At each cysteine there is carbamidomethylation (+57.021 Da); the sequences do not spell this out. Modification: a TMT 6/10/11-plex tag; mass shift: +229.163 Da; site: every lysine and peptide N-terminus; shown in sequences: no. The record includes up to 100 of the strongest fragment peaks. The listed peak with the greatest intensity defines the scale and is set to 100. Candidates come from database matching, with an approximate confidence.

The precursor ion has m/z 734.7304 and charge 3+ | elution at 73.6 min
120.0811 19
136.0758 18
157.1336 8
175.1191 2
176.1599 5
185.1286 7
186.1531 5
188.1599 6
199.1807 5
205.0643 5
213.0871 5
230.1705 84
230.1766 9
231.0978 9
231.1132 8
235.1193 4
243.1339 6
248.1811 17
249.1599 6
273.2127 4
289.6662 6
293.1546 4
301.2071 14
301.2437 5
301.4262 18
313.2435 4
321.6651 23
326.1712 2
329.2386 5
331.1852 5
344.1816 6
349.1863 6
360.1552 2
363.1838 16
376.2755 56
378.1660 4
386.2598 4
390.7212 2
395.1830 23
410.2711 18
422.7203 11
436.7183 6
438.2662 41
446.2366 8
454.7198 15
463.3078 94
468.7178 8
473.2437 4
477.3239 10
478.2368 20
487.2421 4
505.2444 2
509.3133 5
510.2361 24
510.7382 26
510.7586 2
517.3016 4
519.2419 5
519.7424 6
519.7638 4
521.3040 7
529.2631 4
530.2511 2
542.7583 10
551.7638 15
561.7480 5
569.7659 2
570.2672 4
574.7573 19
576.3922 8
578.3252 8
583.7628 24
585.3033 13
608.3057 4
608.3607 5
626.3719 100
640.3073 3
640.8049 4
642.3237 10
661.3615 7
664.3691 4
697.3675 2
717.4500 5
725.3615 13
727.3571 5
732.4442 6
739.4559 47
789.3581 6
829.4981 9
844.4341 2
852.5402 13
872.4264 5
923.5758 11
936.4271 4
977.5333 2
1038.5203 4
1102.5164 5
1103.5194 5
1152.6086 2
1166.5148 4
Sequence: AHM(+15.99)GM(+15.99)FTELAILYSK, probability 0.99
Chemical formula: C94[13C]8H162N20[15N]2O27S2
Calculated monoisotopic mass: 2201.1630 Da
Precursor error: +2.9 ppm
Explained intensity: 70%
Backbone bonds with an ion: 14 of 14
Precursor neutral mass: 2201.169 Da
Order not fixed by the main ion series: none
Annotated peaks: imm(F) 120.0811, imm(Y) 136.0758, int LA-CO 157.1336, int LA 185.1286, int M(+15.99)G 205.0643, int TE-H2O 213.0871, intact tag 230.1705, int TE 231.0978, int EL 243.1339, a(1) 273.2127, b(3)^2 293.1546, b(1) 301.2071, b(4)^2 321.6651, int TEL-H2O 326.1712, int TEL 344.1816, int FTE-H2O 360.1552, y(1) 376.2755, int FTE 378.1660, b(5)^2 395.1830, a(2) 410.2711, b(2) 438.2662, y(2) 463.3078, b(6)^2 468.7178, b(7)-H2O^2 510.2361, b(7)-H2O^2 M+1 510.7382, b(7)^2 519.2419, b(3)-CH4SO 521.3040, b(8)-H2O^2 574.7573, b(4)-CH4SO 578.3252, b(8)^2 583.7628, b(3) 585.3033, y(3)-H2O 608.3607, y(3) 626.3719, b(9)^2 640.3073, b(9)^2 M+1 640.8049, b(4) 642.3237, b(5)-CH4SO 725.3615, y(4) 739.4559, b(5) 789.3581, y(5) 852.5402, b(6)-CH4SO 872.4264, y(6) 923.5758, b(6) 936.4271, b(8)-CH4SO 1102.5164, b(8)-CH4SO M+1 1103.5194, b(8) 1166.5148

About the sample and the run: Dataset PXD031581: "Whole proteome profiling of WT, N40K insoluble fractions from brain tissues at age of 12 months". Sampled organism(s): Mus musculus. The sample: run type: fraction series; material: hippocampus; time: 12 months of age; extract: RIPA-insoluble fraction (8 M urea, 2% SDS); tmt mix: wild type and N40K transgenic; fraction: 36. Proteolysis: trypsin. Instrument = Q Exactive HF; fragmentation = HCD.